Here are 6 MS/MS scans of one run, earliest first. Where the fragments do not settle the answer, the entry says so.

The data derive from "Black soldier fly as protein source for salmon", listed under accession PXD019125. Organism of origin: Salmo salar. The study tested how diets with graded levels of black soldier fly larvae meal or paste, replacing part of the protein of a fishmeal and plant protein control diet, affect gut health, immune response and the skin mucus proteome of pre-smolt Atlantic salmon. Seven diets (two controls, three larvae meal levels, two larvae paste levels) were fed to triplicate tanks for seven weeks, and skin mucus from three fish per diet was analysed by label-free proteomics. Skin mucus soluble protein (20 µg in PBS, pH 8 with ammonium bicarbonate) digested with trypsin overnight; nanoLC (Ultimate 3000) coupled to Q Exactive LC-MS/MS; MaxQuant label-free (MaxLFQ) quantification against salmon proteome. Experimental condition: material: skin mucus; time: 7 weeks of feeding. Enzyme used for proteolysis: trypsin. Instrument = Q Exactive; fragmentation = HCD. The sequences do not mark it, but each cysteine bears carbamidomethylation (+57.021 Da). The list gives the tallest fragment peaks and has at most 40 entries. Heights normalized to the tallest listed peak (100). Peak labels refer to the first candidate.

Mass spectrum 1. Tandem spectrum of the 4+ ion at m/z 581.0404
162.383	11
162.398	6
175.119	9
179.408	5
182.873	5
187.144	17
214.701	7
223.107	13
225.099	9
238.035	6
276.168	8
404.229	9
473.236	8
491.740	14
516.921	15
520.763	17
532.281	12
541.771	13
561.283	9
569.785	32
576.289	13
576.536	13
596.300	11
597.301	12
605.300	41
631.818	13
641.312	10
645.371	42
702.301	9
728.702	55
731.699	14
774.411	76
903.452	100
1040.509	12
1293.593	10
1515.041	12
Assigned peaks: 175.119 y1 +R | 276.168 y2 +T | 404.229 y3 +Q | 532.281 y4 +Q | 645.371 y5 +L | 774.411 y6 +E | 903.452 y7 +E | 1040.509 y8 +H | 520.763 y8^2 | 225.099 b2 +HS | 491.740 b9^2 | 569.785 b11^2 +VG | 605.300 b12^2 +A | 473.236 b14^3 +AH | 596.300 b12-H2O^2 | 631.818 b13-H2O^2 | 576.289 prec-H2O^4 | 576.536 prec-NH3^4
Candidate sequences: {"HSADRNSTLVGAAHEELQQTR isolated at M+1": "99%"}
Elemental formula: C94H154N34O35; Calculated monoisotopic mass: 2319.1316 Da; Neutral mass: 2320.132 Da (M+1 peak)

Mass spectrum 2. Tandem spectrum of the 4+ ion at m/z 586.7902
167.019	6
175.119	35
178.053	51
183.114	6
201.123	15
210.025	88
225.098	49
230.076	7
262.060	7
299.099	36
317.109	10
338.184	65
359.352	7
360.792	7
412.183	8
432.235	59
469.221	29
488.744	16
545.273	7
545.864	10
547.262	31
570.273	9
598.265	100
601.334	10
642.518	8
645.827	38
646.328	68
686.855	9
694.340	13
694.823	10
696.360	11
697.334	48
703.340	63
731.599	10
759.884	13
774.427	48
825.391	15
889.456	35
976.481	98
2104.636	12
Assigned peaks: 175.119 y1 +R | 432.235 y3 +WA | 547.262 y4 +D | 646.328 y5 +V | 774.427 y6 +K | 889.456 y7 +D | 976.481 y8 +S | 488.744 y8^2 | 645.827 y12^2 | 703.340 y13^2 +N(+0.98) | 759.884 y14^2 +L | 225.098 b2 +SH | 338.184 b3 +L | 469.221 b4 +M | 598.265 b5 +E | 697.334 b6 +V | 825.391 b7 +Q | 694.340 y13-H2O^2 | 694.823 y13-NH3^2 | 570.273 a5 | 183.114 internal SI-H2O | 201.123 internal SI | 230.076 internal N(+0.98)GG | 317.109 internal N(+0.98)GGS
Candidate sequences: {"SHLMEVQLN(+0.98)GGSISDKVDWAR isolated at M+1": "90%"}
Elemental formula: C100H159N29O34S; Calculated monoisotopic mass: 2342.1325 Da; Neutral mass: 2343.132 Da (M+1 peak)

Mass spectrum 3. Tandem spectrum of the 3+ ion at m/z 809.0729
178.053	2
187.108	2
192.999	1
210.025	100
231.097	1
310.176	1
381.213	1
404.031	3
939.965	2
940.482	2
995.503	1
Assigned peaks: 310.176 y2 +YK | 381.213 y3 +A | 939.965 y17^2 | 187.108 b2 +SV | 995.503 y18-NH3^2
Candidate sequences: {"SVTEQGGELSNEERNLLSVAYK isolated at M+2": "50%", "none of these": "50%"}
Neutral mass: 2424.197 Da (M+2 peak)

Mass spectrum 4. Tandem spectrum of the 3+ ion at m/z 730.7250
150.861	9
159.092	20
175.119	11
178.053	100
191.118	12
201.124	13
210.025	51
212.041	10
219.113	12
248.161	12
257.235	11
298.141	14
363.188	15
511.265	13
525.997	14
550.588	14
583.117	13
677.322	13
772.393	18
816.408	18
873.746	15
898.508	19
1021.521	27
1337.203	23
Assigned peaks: 248.161 y2 +TK | 363.188 y3 +D | 1021.521 y9 | 511.265 y9^2 | 219.113 b2 +AF | 898.508 b10 | 191.118 a2 | 298.141 internal PAE
Candidate sequences: {"AFGPGLKGGLVGNPAEFTIDTK isolated at M+1": "60%", "none of these": "40%"}
Neutral mass: 2189.153 Da (M+1 peak)

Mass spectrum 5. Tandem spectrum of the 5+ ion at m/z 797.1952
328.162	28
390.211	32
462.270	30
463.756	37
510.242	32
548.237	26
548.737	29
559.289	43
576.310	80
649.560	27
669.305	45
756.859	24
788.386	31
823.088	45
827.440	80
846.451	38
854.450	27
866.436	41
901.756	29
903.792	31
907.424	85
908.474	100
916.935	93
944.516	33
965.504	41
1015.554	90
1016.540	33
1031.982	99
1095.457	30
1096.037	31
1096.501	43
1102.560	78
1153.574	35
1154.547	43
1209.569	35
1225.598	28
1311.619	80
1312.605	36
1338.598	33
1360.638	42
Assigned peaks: 390.211 y3 +GWK | 908.474 y7 | 1153.574 y9 +NM | 1311.619 y11 +SA | 462.270 b4 | 576.310 b5 +N | 944.516 b9 | 1015.554 b10 +A | 559.289 b5-NH3 | 827.440 b8-H2O | 463.756 b9-H2O^2
Candidate sequences: {"KIGYNPATVAFVPISGWHGDNMLEASANMGWFKGWK isolated at M+2": "35%", "KIGYNPATVAFVPISGWHGDNMLEASAN(+0.98)MGWFKGWK isolated at M+1": "20%", "none of these": "45%"}
Neutral mass: 3980.940 Da (M+2 peak)

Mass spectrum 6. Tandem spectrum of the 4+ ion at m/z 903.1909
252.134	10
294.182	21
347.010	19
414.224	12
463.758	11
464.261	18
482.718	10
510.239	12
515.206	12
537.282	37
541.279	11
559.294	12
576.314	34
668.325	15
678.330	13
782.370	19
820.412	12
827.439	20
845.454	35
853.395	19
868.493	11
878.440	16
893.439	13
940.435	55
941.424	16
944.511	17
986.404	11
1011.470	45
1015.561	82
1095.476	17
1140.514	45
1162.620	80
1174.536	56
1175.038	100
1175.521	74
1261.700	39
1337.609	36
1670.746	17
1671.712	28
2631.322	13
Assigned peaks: 294.182 y2 +FK | 537.282 y4 +GW | 668.325 y5 +M | 782.370 y6 +N | 853.395 y7 +A | 940.435 y8 +S | 1011.470 y9 +A | 1140.514 y10 +E | 1670.746 y15 | 1174.536 y21^2 | 576.314 b5 | 845.454 b8 +PAT | 944.511 b9 +V | 1015.561 b10 +A | 1162.620 b11 +F | 1261.700 b12 +V | 559.294 b5-NH3 | 827.439 b8-H2O | 414.224 b8-H2O^2 | 463.758 b9-H2O^2 | 541.279 internal PISGW | 464.261 b9-H2O^2 M+1 | 1175.038 y21^2 M+1
Candidate sequences: {"KIGYNPATVAFVPISGWHGDNMLEASANMGWFK isolated at M+1": "85%", "none of these": "15%"}
Elemental formula: C166H242N42O45S2; Calculated monoisotopic mass: 3607.7381 Da; Neutral mass: 3608.734 Da (M+1 peak)